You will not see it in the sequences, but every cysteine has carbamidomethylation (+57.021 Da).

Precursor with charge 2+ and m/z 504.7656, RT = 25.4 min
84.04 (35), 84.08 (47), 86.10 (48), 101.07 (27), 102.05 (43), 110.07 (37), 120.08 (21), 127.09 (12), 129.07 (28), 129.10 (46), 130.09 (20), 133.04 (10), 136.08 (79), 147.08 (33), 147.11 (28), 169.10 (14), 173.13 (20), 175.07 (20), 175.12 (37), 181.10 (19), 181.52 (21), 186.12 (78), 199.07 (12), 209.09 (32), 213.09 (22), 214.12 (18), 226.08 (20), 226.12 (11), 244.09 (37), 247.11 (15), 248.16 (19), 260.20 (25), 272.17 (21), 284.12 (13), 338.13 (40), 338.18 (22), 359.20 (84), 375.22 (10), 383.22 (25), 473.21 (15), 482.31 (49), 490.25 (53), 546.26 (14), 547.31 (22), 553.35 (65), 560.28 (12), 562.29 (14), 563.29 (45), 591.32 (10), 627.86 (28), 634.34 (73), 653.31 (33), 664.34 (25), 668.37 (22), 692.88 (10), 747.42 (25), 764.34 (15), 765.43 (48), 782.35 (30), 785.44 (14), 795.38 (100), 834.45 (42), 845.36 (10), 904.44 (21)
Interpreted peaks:
147.11	y1
260.20	y2
375.22	y3
547.31	y5
634.34	y6
747.42	y7
834.45	y8
175.07	b2
129.10	y1-H2O
130.09	y1-NH3
244.09	b3-H2O
147.08	a2
84.08	imm(K-NH3)
86.10	imm(L/I)
Putative IDs:
* SSSLSTADLK: very strong
Modified residues: none | Molecular formula: C41H73N11O18 | Matched intensity: 24% | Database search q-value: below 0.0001 | Organism: Toxoplasma gondii

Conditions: Sampled organism(s): Toxoplasma gondii ME49. Conditions of this sample: strain: ME49; extract: in-gel tryptic digest. Proteins were cut into peptides with trypsin. The mass spectrometer was Orbitrap Eclipse.